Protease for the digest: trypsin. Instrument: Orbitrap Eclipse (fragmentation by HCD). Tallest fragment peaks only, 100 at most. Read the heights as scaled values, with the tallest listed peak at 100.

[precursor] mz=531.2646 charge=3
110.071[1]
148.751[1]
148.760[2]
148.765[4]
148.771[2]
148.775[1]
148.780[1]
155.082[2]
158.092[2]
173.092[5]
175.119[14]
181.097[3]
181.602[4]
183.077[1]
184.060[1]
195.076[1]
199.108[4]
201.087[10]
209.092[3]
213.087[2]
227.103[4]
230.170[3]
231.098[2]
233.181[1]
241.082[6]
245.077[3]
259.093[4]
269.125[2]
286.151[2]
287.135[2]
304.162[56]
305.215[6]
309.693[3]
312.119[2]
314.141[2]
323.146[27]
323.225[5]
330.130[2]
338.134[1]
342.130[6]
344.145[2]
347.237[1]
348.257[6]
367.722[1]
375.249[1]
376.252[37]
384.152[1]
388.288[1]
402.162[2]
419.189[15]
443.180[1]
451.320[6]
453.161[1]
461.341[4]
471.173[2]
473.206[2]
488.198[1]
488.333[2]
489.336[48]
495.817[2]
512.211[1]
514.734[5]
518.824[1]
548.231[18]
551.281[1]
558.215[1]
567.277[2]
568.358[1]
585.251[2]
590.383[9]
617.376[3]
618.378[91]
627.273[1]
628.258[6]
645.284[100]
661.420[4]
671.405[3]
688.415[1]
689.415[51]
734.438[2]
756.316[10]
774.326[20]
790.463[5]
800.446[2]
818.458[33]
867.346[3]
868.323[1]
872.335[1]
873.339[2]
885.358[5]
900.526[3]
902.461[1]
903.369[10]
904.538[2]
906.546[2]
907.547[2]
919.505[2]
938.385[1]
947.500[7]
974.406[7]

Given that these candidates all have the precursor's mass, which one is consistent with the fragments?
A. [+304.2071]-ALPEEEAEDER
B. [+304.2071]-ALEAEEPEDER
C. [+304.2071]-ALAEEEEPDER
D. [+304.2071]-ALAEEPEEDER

B, which is [+304.2071]-ALEAEEPEDER. Per candidate, the matched b and y ions number 6 for A, 15 for B, 12 for C and 10 for D.

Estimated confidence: very strong
What each peak is: 158.092 [y1-NH3+], 173.092 [int. EA-CO], 175.119 [y1+], 183.077 [int. EA-H2O], 199.108 [int. EP-CO], 201.087 [int. EA], 209.092 [int. EP-H2O], 227.103 [int. EP], 231.098 [int. EE-CO], 241.082 [int. EE-H2O], 245.077 [int. ED], 259.093 [int. EE], 286.151 [y2-H2O+], 287.135 [y2-NH3+], 304.162 [y2+], 305.215 [intact tag], 312.119 [int. EAE-H2O], 314.141 [y5-H2O++], 323.146 [y5++], 330.130 [int. EAE], 342.130 [int. PED], 348.257 [a1+], 376.252 [b1+], 402.162 [y3-NH3+], 419.189 [y3+], 443.180 [y7-H2O++], 461.341 [a2+], 471.173 [int. EPED], 489.336 [b2+], 548.231 [y4+], 590.383 [a3+], 618.378 [b3+], 627.273 [y5-H2O+], 628.258 [y5-NH3+], 645.284 [y5+], 661.420 [a4+], 671.405 [b4-H2O+], 689.415 [b4+], 756.316 [y6-H2O+], 774.326 [y6+], 790.463 [a5+], 800.446 [b5-H2O+], 818.458 [b5+], 885.358 [y7-H2O+], 903.369 [y7+], 919.505 [a6+], 947.500 [b6+], 974.406 [y8+]